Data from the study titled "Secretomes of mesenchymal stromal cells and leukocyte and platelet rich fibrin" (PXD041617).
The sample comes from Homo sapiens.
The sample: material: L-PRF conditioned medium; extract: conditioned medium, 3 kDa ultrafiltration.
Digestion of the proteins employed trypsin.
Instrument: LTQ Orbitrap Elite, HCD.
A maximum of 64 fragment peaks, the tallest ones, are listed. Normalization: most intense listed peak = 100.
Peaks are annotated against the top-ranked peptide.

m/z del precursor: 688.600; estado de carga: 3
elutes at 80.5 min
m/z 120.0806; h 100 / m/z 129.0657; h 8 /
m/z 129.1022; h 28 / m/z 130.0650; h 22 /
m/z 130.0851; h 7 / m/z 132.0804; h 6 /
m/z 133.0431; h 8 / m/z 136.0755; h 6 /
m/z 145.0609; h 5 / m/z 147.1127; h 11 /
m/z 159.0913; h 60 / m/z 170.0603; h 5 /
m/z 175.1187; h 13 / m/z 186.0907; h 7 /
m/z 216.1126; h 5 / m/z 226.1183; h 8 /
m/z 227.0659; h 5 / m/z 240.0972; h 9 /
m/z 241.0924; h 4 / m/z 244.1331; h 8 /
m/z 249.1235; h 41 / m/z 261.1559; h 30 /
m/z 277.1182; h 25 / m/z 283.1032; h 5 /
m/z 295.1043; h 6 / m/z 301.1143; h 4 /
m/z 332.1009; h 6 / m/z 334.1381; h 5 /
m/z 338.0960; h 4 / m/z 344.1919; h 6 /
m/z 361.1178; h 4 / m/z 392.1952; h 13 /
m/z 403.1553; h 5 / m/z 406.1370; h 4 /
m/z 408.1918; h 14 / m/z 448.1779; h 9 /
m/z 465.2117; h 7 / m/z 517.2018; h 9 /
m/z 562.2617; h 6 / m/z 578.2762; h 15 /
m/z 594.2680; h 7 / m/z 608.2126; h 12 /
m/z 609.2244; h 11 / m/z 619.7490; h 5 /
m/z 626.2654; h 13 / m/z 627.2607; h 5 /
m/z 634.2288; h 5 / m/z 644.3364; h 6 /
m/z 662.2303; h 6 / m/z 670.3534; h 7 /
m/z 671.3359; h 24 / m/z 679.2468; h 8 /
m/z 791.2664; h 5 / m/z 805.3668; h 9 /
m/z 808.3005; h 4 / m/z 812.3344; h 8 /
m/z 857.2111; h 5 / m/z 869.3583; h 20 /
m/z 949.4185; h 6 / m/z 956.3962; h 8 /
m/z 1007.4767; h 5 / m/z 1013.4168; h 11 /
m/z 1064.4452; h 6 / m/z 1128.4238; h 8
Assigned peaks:
147.1127 y1 +K
261.1559 y2 +N
408.1918 y3 +M[Oxidation]
626.2654 y4 +W[Dioxidation]
812.3344 y5 +W
869.3583 y6 +G
956.3962 y7 +S
1013.4168 y8 +G
1128.4238 y9 +D
277.1182 b2 +FE
334.1381 b3 +G
448.1779 b4 +N
608.2126 b5 +C[Carbamidomethyl]
679.2468 b6 +A
808.3005 b7 +E
129.1022 y1-H2O
130.0851 y1-NH3
244.1331 y2-NH3
344.1919 y3-CH4SO
562.2617 y4-CH4SO
609.2244 y4-NH3
805.3668 y6-CH4SO
949.4185 y8-CH4SO
1064.4452 y9-CH4SO
619.7490 y10-H2O^2
662.2303 b6-NH3
791.2664 b7-NH3
249.1235 a2
145.0609 int GS
283.1032 int EGN-H2O
301.1143 int EGN
332.1009 int GNC[Carbamidomethyl]
361.1178 int C[Carbamidomethyl]AE
120.0806 F immonium
133.0431 C(cam) immonium
159.0913 W immonium
Leading candidate: FEGNC[Carbamidomethyl]AEQDGSGWW[Dioxidation]M[Oxidation]NK
Estimated confidence: tentative, 60%
Next best: FEGNC[Carbamidomethyl]AEQDGSGW[Dioxidation]WM[Oxidation]NK (doubtful, 30%)
Observed mass: 2062.778 Da